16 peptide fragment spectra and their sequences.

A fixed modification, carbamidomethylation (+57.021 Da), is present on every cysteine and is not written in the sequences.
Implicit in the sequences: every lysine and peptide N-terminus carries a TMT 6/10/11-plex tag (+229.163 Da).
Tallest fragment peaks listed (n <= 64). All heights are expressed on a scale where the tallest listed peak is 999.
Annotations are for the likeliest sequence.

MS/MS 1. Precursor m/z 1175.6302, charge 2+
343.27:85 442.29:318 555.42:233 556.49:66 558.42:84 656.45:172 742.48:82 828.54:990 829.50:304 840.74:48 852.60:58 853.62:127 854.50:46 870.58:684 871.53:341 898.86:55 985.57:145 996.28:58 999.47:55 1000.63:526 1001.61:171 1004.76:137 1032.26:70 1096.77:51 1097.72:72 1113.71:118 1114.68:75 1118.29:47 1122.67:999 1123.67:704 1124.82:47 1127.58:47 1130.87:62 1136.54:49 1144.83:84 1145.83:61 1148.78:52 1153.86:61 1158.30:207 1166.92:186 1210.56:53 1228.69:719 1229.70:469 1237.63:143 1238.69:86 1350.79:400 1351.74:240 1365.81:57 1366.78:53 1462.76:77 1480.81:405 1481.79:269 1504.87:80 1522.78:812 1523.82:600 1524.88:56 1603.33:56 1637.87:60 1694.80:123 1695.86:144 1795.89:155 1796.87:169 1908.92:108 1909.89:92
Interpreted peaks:
558.42  y5
742.48  y7
870.58  y8
985.57  y9
1122.67  y10
1237.63  y11
1350.79  y12
1522.78  y14
1637.87  y15
1694.80  y16
1795.89  y17
1908.92  y18
1004.76  y19++
343.27  b1
442.29  b2
555.42  b3
656.45  b4
828.54  b6
1000.63  b8
1113.71  b9
1228.69  b10
1365.81  b11
1480.81  b12
1032.26  b18++
852.60  y8-H2O
1504.87  y14-H2O
1210.56  b10-H2O
1462.76  b12-H2O
1166.92  parent-H2O++
556.49  b3 M+1
829.50  b6 M+1
871.53  y8 M+1
1001.61  b8 M+1
1114.68  b9 M+1
1123.67  y10 M+1
1229.70  b10 M+1
1238.69  y11 M+1
1351.74  y12 M+1
1366.78  b11 M+1
1481.79  b12 M+1
1523.82  y14 M+1
1695.86  y16 M+1
1796.87  y17 M+1
1909.89  y18 M+1
Best match: IVITGDGDIDHDQALAQAIR (0.99)
Modified residues: only the fixed ones
Share of listed intensity explained: 90%
From protein: Band 4.1-like protein 2 (EPB41L2, O43491)

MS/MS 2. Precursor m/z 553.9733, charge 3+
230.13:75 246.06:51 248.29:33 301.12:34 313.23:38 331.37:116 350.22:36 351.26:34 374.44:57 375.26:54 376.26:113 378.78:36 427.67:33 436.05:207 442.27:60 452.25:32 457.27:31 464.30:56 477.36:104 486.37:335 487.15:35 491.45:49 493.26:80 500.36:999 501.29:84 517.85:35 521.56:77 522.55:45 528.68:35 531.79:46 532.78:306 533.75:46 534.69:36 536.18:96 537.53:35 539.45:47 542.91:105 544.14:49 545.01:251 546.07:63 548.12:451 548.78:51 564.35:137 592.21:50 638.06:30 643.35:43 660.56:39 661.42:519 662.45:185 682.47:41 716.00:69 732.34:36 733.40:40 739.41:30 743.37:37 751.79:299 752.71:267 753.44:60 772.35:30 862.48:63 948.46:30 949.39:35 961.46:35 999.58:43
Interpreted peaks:
376.26  y1
477.36  y2
564.35  y3
661.42  y4
331.37  y4++
961.46  y7
638.06  y10++
378.78  b5++
436.05  b6++
999.58  b7
500.36  b7++
548.78  b8++
548.12  parent-H2O+++
662.45  y4 M+1
Best match: RPSEGNEPSTK (0.99)
Modified residues: only the fixed ones
Share of listed intensity explained: 45%
From protein: Transmembrane protein 237 (TMEM237, Q96Q45)

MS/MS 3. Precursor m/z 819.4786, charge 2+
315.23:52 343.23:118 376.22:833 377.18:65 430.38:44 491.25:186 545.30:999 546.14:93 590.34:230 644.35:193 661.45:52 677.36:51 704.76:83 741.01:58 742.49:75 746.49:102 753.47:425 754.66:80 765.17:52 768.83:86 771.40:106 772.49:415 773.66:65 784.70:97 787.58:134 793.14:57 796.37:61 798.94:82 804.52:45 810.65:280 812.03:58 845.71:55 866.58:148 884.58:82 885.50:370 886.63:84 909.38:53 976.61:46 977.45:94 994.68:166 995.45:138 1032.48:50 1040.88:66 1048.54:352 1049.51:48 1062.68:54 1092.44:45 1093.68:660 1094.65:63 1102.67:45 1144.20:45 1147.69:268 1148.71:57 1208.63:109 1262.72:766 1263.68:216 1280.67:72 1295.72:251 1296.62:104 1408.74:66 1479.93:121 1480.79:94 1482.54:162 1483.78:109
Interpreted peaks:
376.22  y1
491.25  y2
590.34  y3
753.47  y4
866.58  y5
994.68  y6
1093.68  y7
1208.63  y8
1295.72  y9
343.23  b1
430.38  b2
545.30  b3
644.35  b4
772.49  b5
885.50  b6
1048.54  b7
1147.69  b8
1262.72  b9
976.61  y6-H2O
977.45  y6-NH3
315.23  a1
810.65  parent-H2O++
377.18  y1 M+1
546.14  b3 M+1
754.66  y4 M+1
773.66  b5 M+1
886.63  b6 M+1
1049.51  b7 M+1
1094.65  y7 M+1
1148.71  b8 M+1
1263.68  b9 M+1
1296.62  y9 M+1
Best match: LSDVQIYVDK (0.99)
Modified residues: only the fixed ones
Share of listed intensity explained: 76%
From protein: Interferon-induced protein with tetratricopeptide repeats 2 (IFIT2, P09913)

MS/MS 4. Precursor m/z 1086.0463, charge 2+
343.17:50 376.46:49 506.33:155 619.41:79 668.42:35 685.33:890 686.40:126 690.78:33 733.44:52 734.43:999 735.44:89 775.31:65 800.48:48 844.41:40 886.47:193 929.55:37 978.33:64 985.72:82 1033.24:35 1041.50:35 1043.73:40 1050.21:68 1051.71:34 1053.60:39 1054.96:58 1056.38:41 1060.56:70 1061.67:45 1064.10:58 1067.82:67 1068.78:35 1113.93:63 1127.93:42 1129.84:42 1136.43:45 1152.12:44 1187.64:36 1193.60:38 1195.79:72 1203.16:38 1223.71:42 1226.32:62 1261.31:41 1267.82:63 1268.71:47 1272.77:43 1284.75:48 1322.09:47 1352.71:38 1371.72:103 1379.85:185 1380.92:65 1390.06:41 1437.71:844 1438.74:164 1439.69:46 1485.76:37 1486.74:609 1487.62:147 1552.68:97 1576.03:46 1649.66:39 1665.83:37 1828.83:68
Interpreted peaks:
685.33  y6
800.48  y7
929.55  y8
1193.60  y10
1437.71  y12
1552.68  y13
1665.83  y14
1828.83  y15
343.17  b1
506.33  b2
619.41  b3
734.43  b4
1371.72  b9
1486.74  b10
668.42  y6-NH3
1051.71  a7
686.40  y6 M+1
735.44  b4 M+1
1438.74  y12 M+1
1487.62  b10 M+1
Best match: IYIDPFTYEDPNEAVR (0.99)
Modified residues: only the fixed ones
Share of listed intensity explained: 66%

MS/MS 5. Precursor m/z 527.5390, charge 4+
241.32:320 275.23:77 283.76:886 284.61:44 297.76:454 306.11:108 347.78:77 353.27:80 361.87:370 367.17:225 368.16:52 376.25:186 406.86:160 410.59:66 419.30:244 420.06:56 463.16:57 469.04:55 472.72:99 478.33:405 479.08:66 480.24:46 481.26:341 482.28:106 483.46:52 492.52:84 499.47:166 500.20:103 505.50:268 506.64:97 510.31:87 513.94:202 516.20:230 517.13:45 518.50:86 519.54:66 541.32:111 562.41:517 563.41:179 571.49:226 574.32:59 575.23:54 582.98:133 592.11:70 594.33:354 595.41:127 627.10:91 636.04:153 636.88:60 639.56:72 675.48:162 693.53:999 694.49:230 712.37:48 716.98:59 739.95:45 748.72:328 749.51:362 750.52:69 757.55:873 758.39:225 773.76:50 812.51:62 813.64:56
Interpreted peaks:
376.25  y1
562.41  y2
675.48  y3
812.51  y4
406.86  y4++
513.94  y6++
571.49  y7++
636.04  y8++
693.53  y9++
757.55  y10++
367.17  b1
481.26  b2
241.32  b2++
594.33  b3
297.76  b3++
361.87  b4++
419.30  b5++
541.32  b7++
716.98  b10++
478.33  b10+++
516.20  b11+++
582.98  b8-H2O++
368.16  b1 M+1
482.28  b2 M+1
563.41  y2 M+1
595.41  b3 M+1
Best match: HNIQDEDTIHIWK (0.99)
Modified residues: only the fixed ones
Share of listed intensity explained: 61%
From protein: Plexin-B2 (PLXNB2, O15031)

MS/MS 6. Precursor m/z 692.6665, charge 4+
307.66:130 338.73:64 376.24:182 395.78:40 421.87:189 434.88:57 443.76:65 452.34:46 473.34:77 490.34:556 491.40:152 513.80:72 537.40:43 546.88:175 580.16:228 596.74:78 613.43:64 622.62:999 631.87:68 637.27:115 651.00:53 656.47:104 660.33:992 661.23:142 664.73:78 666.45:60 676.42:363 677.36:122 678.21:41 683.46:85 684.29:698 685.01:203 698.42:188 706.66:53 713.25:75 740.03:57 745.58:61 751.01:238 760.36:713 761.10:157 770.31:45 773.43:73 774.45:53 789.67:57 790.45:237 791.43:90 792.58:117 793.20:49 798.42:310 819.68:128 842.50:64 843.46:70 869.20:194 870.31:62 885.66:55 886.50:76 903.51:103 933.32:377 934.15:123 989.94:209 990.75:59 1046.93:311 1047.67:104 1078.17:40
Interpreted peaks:
376.24  y1
490.34  y2
676.42  y3
338.73  y3++
790.45  y4
395.78  y4++
903.51  y5
452.34  y5++
307.66  b3++
842.50  b5
421.87  b5++
819.68  b10++
546.88  b10+++
869.20  b11++
933.32  b12++
622.62  b12+++
989.94  b13++
660.33  b13+++
1046.93  b14++
698.42  b14+++
760.36  b15+++
798.42  b16+++
473.34  y2-NH3
773.43  y4-NH3
886.50  y5-NH3
761.10  b9-H2O++
491.40  y2 M+1
677.36  y3 M+1
791.43  y4 M+1
Best match: RLDIDEKPLVVQLNWNK (0.99)
Modified residues: only the fixed ones
Share of listed intensity explained: 67%
From protein: Afadin (AFDN, P55196)

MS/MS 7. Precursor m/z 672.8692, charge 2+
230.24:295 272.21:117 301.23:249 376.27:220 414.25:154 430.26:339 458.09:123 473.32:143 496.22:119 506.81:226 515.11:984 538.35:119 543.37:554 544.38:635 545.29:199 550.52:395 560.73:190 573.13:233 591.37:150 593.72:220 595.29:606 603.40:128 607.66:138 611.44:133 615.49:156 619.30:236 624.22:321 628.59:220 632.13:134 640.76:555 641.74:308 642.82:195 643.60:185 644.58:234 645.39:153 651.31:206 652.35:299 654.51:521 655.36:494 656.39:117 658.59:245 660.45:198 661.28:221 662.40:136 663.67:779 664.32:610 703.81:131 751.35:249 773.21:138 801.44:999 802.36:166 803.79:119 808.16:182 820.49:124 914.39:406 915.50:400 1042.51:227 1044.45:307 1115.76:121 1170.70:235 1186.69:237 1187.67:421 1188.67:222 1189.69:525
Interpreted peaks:
544.38  y4
915.50  y7
1044.45  y8
301.23  b1
430.26  b2
543.37  b3
801.44  b5
914.39  b6
1042.51  b7
1170.70  b8
414.25  y3-NH3
663.67  parent-H2O++
545.29  y4 M+1
Best match: AEIEELQQR (0.99)
Modified residues: only the fixed ones
Share of listed intensity explained: 30%
From protein: Transcription factor E2F4 (E2F4, Q16254)

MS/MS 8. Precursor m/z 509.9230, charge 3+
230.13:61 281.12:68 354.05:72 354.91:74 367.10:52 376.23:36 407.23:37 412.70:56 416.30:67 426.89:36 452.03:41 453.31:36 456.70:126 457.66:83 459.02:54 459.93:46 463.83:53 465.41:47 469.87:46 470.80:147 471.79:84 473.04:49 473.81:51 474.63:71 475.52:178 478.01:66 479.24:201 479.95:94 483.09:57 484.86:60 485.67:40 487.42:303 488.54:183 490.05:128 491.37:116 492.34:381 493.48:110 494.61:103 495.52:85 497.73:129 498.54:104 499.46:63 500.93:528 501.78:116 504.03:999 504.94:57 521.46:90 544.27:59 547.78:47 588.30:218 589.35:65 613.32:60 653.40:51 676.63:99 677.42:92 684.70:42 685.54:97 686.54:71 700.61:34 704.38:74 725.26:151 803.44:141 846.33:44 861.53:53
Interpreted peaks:
487.42  y5
588.30  y6
725.26  y7
412.70  y8++
492.34  y9++
544.27  b3
704.38  b4
803.44  b5
470.80  b6++
521.46  b7++
504.03  parent-H2O+++
589.35  y6 M+1
Best match: GEQCVHTASGPR (0.98)
Modified residues: only the fixed ones
Share of listed intensity explained: 38%
From protein: Neurogenic locus notch homolog protein 2 (NOTCH2, Q04721)

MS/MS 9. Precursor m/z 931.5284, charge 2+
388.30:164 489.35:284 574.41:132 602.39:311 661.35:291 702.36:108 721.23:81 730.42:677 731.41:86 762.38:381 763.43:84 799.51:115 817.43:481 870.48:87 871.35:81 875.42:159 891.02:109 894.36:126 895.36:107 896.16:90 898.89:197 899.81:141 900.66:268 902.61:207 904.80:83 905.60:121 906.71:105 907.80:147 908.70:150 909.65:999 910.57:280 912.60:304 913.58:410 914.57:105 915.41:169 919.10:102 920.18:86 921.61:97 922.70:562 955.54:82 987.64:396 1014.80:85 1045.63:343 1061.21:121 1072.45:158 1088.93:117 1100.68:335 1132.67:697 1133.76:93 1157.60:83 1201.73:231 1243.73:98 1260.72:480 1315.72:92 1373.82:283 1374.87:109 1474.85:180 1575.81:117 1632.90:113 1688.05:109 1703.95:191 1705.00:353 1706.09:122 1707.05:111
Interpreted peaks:
661.35  y7
762.38  y8
875.42  y9
1045.63  y11
1132.67  y12
1260.72  y13
1373.82  y14
1474.85  y15
1575.81  y16
388.30  b2
489.35  b3
602.39  b4
730.42  b5
817.43  b6
987.64  b8
1100.68  b9
1201.73  b10
1315.72  b12
1688.05  b16
1243.73  y13-NH3
799.51  b6-H2O
912.60  b7-H2O
913.58  b7-NH3
574.41  a4
902.61  a7
922.70  parent-H2O++
731.41  b5 M+1
763.43  y8 M+1
1133.76  y12 M+1
1374.87  y14 M+1
Best match: GTTLQSLGLTGGSATIR (0.99)
Modified residues: only the fixed ones
Share of listed intensity explained: 60%
From protein: Tether containing UBX domain for GLUT4 (ASPSCR1, Q9BZE9)

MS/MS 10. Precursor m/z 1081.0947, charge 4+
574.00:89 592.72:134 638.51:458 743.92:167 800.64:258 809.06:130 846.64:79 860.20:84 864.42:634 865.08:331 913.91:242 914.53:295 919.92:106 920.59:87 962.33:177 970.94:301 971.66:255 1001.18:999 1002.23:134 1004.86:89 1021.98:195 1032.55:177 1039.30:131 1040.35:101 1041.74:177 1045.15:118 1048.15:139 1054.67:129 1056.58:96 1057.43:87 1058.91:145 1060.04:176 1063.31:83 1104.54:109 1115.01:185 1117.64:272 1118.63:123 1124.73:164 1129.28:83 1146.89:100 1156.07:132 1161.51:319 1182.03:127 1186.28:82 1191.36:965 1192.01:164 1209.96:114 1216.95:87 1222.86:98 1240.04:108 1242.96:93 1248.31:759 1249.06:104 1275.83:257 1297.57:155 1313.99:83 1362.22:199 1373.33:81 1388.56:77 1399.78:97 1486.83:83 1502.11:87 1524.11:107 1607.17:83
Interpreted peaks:
1117.64  y10
1001.18  y16++
1191.36  y20++
1248.31  y21++
1297.57  y22++
1362.22  y23++
1524.11  y26++
920.59  b4
1146.89  b6
574.00  b6++
1275.83  b7
638.51  b7++
1486.83  b9
743.92  b9++
800.64  b10++
864.42  b11++
970.94  b13++
1104.54  b16++
1161.51  b17++
1209.96  b18++
1118.63  y10 M+1
Best match: VYKAPEEPNIQVNPLGIPVNSKEPEEVATCVGR (0.90)
Modified residues: only the fixed ones
Share of listed intensity explained: 53%
From protein: Cell surface glycoprotein MUC18 (MCAM, P43121)

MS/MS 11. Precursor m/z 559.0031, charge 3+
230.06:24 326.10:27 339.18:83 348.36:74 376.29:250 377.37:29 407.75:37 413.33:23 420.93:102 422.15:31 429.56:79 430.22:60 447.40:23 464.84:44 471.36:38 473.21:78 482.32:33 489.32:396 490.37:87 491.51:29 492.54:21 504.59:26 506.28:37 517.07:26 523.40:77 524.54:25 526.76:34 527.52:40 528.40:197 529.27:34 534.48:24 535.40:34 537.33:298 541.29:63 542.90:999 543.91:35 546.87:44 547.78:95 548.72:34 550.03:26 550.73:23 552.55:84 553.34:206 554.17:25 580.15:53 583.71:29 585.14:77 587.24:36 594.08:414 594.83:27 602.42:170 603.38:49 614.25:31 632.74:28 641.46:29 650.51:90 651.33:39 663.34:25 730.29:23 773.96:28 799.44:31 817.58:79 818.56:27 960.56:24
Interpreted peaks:
376.29  y1
489.32  y2
602.42  y3
817.58  y5
541.29  y7++
473.21  b6++
537.33  b7++
594.08  b8++
650.51  b9++
471.36  y2-H2O
339.18  b4-H2O++
420.93  b5-H2O++
528.40  b7-H2O++
553.34  parent-H2O+++
377.37  y1 M+1
490.37  y2 M+1
603.38  y3 M+1
818.56  y5 M+1
Best match: LNHTYSQLLK (0.99)
Modified residues: only the fixed ones
Share of listed intensity explained: 50%
From protein: Girdin (CCDC88A, Q3V6T2)

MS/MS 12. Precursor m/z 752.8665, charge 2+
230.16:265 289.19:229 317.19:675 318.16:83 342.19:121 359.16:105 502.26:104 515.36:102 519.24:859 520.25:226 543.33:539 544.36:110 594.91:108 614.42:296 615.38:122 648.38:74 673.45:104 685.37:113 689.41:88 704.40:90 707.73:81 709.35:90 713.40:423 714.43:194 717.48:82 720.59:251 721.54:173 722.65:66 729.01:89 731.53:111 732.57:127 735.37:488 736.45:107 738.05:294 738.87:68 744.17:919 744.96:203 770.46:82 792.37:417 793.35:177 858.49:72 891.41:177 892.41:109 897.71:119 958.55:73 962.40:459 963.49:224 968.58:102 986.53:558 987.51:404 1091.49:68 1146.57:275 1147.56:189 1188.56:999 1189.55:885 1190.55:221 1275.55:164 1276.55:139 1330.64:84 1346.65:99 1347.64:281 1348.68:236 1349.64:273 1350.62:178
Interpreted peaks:
359.16  y3
519.24  y4
648.38  y5
735.37  y6
792.37  y7
891.41  y8
962.40  y9
1091.49  y10
1188.56  y11
594.91  y11++
317.19  b1
543.33  b3
614.42  b4
713.40  b5
770.46  b6
986.53  b8
1146.57  b9
1330.64  b11
342.19  y3-NH3
502.26  y4-NH3
968.58  b8-H2O
289.19  a1
515.36  a3
685.37  a5
958.55  a8
744.17  parent-H2O++
520.25  y4 M+1
544.36  b3 M+1
615.38  b4 M+1
714.43  b5 M+1
736.45  y6 M+1
793.35  y7 M+1
892.41  y8 M+1
963.49  y9 M+1
987.51  b8 M+1
1147.56  b9 M+1
1189.55  y11 M+1
Best match: SPEAVGSECPSR (0.99)
Modified residues: only the fixed ones
Share of listed intensity explained: 73%
From protein: Beta/gamma crystallin domain-containing protein 1 (CRYBG1, Q9Y4K1)

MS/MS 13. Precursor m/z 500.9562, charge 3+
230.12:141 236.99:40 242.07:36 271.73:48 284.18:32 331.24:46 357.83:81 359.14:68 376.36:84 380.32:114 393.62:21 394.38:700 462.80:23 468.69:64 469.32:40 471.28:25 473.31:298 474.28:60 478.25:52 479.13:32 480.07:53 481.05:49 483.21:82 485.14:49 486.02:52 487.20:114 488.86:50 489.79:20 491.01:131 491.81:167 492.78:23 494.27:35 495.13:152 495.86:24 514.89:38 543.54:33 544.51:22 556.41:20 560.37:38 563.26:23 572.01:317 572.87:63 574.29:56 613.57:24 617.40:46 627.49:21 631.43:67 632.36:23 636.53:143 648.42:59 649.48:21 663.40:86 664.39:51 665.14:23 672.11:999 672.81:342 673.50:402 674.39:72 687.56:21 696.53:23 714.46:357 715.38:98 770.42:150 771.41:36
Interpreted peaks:
376.36  y1
473.31  y2
560.37  y3
617.40  y4
714.46  y5
357.83  y5++
572.01  y10++
487.20  b3
574.29  b4
631.43  b5
394.38  b6++
556.41  b4-H2O
770.42  b6-NH3
331.24  a1
495.13  parent-H2O+++
474.28  y2 M+1
632.36  b5 M+1
715.38  y5 M+1
771.41  b6-NH3 M+1
Best match: EGASGRPGSPK (0.99)
Modified residues: only the fixed ones
Share of listed intensity explained: 41%
From protein: TNFAIP3-interacting protein 1 (TNIP1, Q15025)

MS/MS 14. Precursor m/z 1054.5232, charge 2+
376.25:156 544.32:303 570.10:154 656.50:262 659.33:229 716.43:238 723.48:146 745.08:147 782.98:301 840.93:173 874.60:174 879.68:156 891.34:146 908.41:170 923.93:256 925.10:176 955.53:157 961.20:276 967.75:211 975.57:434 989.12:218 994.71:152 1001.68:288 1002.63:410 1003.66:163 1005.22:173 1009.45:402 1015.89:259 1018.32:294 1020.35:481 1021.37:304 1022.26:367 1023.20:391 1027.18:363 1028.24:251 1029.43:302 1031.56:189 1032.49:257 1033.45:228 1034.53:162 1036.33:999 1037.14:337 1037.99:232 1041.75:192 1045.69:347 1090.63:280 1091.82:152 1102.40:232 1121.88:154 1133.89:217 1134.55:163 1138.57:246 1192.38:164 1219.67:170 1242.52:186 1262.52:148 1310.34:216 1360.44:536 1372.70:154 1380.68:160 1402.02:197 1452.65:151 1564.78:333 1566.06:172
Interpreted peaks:
544.32  y4
659.33  y5
1452.65  y12
656.50  b4
975.57  b7
1090.63  b8
1219.67  b9
1564.78  b12
1045.69  parent-H2O++
1091.82  b8 M+1
Best match: LLAEGFDDETEDQQLR (0.90)
Modified residues: only the fixed ones
Share of listed intensity explained: 17%
From protein: AP-4 complex subunit epsilon-1 (AP4E1, Q9UPM8)

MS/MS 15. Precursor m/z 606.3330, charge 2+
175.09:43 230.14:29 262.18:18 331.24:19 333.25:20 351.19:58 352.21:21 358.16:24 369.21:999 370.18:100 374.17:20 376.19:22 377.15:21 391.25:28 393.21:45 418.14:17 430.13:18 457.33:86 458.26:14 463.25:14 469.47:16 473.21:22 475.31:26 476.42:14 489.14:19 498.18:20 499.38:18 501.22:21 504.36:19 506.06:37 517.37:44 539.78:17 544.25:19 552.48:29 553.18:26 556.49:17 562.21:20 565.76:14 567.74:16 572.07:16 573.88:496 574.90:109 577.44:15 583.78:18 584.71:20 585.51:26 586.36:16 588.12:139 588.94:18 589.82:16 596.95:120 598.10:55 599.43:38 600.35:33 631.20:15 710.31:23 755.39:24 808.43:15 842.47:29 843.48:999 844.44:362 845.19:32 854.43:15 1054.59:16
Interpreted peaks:
175.09  y1
369.21  y3
755.39  y7
358.16  b1
457.33  b2
843.48  b6
351.19  y3-H2O
553.18  y5-H2O
710.31  b5-H2O
596.95  parent-H2O++
370.18  y3 M+1
458.26  b2 M+1
844.44  b6 M+1
Best match: QVPSSDPPR (0.85)
Modified residues: only the fixed ones
Share of listed intensity explained: 61%

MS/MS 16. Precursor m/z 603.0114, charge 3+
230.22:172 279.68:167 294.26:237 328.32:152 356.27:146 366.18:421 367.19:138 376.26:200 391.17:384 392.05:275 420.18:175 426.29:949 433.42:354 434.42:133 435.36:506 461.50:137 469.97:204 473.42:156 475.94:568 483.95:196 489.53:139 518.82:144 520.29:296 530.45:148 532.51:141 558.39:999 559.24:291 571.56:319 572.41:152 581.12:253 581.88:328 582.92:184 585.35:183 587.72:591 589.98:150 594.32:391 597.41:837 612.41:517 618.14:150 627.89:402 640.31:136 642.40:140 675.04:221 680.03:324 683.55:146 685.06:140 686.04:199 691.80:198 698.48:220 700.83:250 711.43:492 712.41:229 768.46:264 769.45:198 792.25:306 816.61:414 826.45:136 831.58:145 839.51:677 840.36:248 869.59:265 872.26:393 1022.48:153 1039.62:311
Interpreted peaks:
426.29  y3
612.41  y4
711.43  y5
356.27  y5++
839.51  y6
420.18  y6++
469.97  y7++
1039.62  y8
520.29  y8++
558.39  b3
768.46  b5
869.59  b6
435.36  b6++
691.80  b10++
294.26  y2-H2O
594.32  y4-H2O
475.94  b7-H2O++
530.45  a3
597.41  parent-H2O+++
559.24  b3 M+1
712.41  y5 M+1
840.36  y6 M+1
Best match: LSQPITVQVWNHR (0.99)
Modified residues: only the fixed ones
Share of listed intensity explained: 48%
From protein: Calpain-5 (CAPN5, O15484)

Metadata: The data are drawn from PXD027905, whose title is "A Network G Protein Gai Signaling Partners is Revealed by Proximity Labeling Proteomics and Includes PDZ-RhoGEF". The sample derives from Homo sapiens. The study used BioID2 proximity labeling in intact cells to find proteins that selectively interact with the GTP-bound (active) form of Gαi1. Biotinylated proteins from cells expressing BioID2-tagged Gαi1 constructs, including a constitutively active mutant, were compared by TMT 10-plex quantitative proteomics. All conditions are multiplexed in one pooled, fractionated sample. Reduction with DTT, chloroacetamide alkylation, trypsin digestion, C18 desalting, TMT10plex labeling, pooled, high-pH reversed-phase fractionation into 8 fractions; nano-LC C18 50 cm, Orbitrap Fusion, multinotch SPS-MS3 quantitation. Cleavage enzyme: trypsin. MS/MS on Orbitrap Fusion, fragmentation by CID. Fragment masses are of low resolution, good to about 0.5 m/z.